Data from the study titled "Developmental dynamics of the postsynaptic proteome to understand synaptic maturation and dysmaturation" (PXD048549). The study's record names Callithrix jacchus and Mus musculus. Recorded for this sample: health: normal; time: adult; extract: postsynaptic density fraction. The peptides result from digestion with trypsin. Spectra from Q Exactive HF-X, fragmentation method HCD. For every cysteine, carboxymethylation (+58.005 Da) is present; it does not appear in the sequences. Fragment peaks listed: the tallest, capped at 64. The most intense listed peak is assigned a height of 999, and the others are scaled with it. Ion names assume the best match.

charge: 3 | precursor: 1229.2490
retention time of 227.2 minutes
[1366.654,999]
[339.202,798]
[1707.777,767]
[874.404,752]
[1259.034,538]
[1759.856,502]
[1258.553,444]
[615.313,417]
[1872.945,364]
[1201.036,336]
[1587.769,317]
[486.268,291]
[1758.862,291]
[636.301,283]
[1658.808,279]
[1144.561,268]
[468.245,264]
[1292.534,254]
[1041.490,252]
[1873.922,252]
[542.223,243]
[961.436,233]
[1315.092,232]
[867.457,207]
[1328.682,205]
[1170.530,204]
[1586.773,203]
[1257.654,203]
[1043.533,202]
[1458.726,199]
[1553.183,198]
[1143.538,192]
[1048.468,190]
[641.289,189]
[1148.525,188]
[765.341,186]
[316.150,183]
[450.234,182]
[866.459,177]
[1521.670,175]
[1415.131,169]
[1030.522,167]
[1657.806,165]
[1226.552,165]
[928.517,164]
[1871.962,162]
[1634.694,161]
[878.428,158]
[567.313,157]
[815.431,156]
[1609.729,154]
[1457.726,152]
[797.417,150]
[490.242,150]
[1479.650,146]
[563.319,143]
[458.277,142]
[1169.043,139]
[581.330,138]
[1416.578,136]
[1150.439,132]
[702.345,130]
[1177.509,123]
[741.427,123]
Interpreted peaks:
  339.202 internal IPQ
  450.234 b4-H2O+
  468.245 b4+
  486.268 internal PQLF
  563.319 b5-H2O+
  581.330 b5+
  615.313 internal PQLFE
  636.301 y5+
  702.345 internal PQLFES
  765.341 y6+
  878.428 y7+
  1041.490 y8+
  1170.530 y9+
  1201.036 y20++
  1226.552 y21-CH4SO++
  1258.553 y21++
  1315.092 y22++
  1366.654 y11+
  1415.131 y24++
  1479.650 y25++
  1553.183 y26++
  1609.729 y27++
  1707.777 y14+
Call: EIPQLFESLLN(deam)GLM(ox)CSKPEDPVEYLESCLQK
Assignment confidence: 90%
Calculated monoisotopic mass: 3684.7137 Da
Error: +3.1 ppm
Matched intensity: 43%
Backbone bonds with an ion: 14 of 30
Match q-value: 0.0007
Protein match: Adenylate kinase isoenzyme 5 (AK5, A0A5F4VS34)
Location: 14-44
Species: Callithrix jacchus
Stretches of unproven order: E1-Q4, S8-L9, G12-K17, P18-D20, P21-V22, S27-K31